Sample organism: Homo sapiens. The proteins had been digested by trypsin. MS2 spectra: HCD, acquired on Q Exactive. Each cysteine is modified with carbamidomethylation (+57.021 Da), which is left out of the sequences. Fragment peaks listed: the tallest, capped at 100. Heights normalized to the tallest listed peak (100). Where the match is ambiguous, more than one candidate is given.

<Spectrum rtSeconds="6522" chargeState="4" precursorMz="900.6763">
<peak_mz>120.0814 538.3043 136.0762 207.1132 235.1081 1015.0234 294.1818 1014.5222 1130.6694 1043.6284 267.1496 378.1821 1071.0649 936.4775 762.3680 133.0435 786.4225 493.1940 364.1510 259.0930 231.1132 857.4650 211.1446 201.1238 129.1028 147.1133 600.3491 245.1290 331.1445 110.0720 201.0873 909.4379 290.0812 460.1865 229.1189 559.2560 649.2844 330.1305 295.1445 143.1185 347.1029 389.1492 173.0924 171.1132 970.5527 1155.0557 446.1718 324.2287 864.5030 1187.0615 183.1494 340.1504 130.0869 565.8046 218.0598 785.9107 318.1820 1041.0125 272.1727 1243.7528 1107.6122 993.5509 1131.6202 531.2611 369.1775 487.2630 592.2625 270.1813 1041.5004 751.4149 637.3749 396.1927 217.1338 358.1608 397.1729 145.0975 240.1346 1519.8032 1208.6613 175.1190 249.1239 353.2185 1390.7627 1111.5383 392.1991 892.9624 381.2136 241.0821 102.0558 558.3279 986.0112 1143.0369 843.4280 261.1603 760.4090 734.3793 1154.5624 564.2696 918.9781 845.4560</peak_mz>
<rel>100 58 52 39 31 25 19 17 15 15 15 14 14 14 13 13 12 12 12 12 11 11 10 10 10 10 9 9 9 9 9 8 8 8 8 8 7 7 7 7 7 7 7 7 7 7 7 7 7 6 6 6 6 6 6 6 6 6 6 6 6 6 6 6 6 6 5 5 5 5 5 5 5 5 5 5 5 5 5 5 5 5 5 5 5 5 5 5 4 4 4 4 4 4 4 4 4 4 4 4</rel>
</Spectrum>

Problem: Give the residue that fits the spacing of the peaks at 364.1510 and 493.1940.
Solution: A residue mass of 129.0426, that of glutamate (E), matches the observed gap of 129.0430.

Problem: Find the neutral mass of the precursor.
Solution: The expression (m/z − 1.00728) × 4 evaluates to 3598.676 Da.

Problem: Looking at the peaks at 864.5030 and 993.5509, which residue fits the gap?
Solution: It works out to 129.0479, which fits glutamate (E) (residue mass 129.0426).

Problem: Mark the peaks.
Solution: 147.1133 y1+ +K; 294.1818 y2+ +F; 538.3043 y4+ +PF; 637.3749 y5+ +V; 751.4149 y6+ +N; 864.5030 y7+ +L; 993.5509 y8+ +E; 565.8046 y9++ +H; 1390.7627 y11+ +FL; 1519.8032 y12+ +E; 760.4090 y12++; 845.4560 y14++ +AV; 918.9781 y15++ +M[Oxidation]; 1041.0125 y17++ +DE; 1143.0369 y19++ +GM[Oxidation]; 235.1081 b2+ +YA; 364.1510 b3+ +E; 493.1940 b4+ +E; 592.2625 b5+ +V; 649.2844 b6+ +G; 762.3680 b7+ +I; 909.4379 b8+ +F; 129.1028 y1-H2O+; 130.0869 y1-NH3+; 207.1132 a2+; 564.2696 a5+; 734.3793 a7+; 145.0975 internal TA-CO; 173.0924 internal TA; 201.0873 internal AE; 201.1238 internal EV-CO; 217.1338 internal PF-CO; 229.1189 internal EV; 231.1132 internal FT-H2O; 241.0821 internal EE-H2O; 245.1290 internal PF; 249.1239 internal FT; 259.0930 internal EE; 261.1603 internal IF; 267.1496 internal FF-CO; 270.1813 internal VGI; 295.1445 internal FF; 318.1820 internal GIF; 330.1305 internal AEE; 340.1504 internal EEV-H2O; 358.1608 internal EEV; 378.1821 internal FFT-H2O; 392.1991 internal PFF; 396.1927 internal FFT; 102.0558 imm E; 110.0720 imm H; 120.0814 imm F; 136.0762 imm Y

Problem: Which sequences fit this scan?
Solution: YAEEVGIFFTASGM[Oxidation]DEM[Oxidation]AVEFLHELNVPFFK
Estimated probability: 99%
Looks chimeric with: LGCEVLGVSVDSQFTHLAWINTPR (3+, m/z 900.46): 171.1132 b2+; 175.1190 y1+; 272.1727 y2+; 331.1445 b3+; 460.1865 b4+; 487.2630 y4+; 559.2560 b5+; 600.3491 y5+; 786.4225 y6+; 857.4650 y7+; 970.5527 y8+; 1107.6122 y9+; 1208.6613 y10+